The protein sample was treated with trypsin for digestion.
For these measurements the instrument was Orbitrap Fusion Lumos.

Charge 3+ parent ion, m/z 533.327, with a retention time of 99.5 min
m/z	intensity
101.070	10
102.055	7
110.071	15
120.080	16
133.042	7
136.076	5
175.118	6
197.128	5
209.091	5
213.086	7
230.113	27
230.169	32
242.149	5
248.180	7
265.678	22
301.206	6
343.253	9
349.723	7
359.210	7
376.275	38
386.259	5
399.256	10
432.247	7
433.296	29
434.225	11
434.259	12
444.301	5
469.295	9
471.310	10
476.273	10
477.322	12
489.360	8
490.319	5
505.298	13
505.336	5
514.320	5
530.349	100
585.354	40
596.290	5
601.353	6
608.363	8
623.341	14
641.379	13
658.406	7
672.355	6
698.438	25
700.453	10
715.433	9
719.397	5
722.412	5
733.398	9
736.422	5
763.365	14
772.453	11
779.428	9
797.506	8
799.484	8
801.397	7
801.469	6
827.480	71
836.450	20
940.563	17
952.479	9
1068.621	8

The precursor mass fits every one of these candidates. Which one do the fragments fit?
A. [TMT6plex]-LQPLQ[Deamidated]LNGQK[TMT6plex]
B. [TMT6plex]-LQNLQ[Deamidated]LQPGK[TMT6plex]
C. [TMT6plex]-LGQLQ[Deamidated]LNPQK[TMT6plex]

It is B, [TMT6plex]-LQNLQ[Deamidated]LQPGK[TMT6plex]. Count of matched b and y ions: 3 for A, 12 for B and 3 for C.

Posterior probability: 99%
Identified fragments: y3 = 530.349 | b5 = 827.480 | b3 = 585.354 | y1 = 376.275 | tag ion = 230.169 | y2 = 433.296 | b4 = 698.438 | y3²⁺ = 265.678 | b6 = 940.563 | y4-NH3 = 641.379 | b2 = 471.310 | imm(Q) = 101.070 | b1 = 343.253 | b7 = 1068.621 | parent²⁺ = 799.484 | y4 = 658.406 | int. LQ = 242.149